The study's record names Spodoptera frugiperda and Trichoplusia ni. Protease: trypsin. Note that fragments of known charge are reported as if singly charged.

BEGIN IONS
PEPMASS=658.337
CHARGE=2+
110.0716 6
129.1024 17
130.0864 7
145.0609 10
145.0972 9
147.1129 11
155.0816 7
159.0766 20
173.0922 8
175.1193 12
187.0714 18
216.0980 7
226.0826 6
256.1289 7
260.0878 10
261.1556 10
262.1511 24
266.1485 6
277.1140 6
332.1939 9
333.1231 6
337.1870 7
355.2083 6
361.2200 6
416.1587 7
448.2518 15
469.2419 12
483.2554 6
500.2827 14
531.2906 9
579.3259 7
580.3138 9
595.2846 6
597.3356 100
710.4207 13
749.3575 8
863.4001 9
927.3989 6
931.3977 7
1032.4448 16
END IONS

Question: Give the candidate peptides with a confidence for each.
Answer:
1. ATTGGAM[+15.9949]LPPAANK | 0.99

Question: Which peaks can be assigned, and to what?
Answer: {"147.11": "y1", "261.16": "y2", "332.19": "y3", "500.28": "y5", "597.34": "y6", "710.42": "y7", "173.09": "b2", "129.10": "y1-H2O", "130.09": "y1-NH3", "483.26": "y5-NH3", "580.31": "y6-NH3", "155.08": "b2-H2O", "256.13": "b3-H2O", "145.10": "a2", "159.08": "internal-TG", "216.10": "internal-TGG", "266.15": "internal-PPA", "333.12": "internal-GGAM[+15.9949]", "337.19": "internal-PPAA"}

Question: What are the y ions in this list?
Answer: y1, y2, y3, y5, y6 and y7.

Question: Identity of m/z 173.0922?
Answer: At m/z 173.0922: b2, corresponding to the first 2 residues (AT), charge 1+.

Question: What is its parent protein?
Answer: SFRICE_012829 (SFRICE_012829, A0A2H1VC61, Spodoptera frugiperda), residues 128 to 141; the same sequence is also encoded elsewhere (other genes: 1).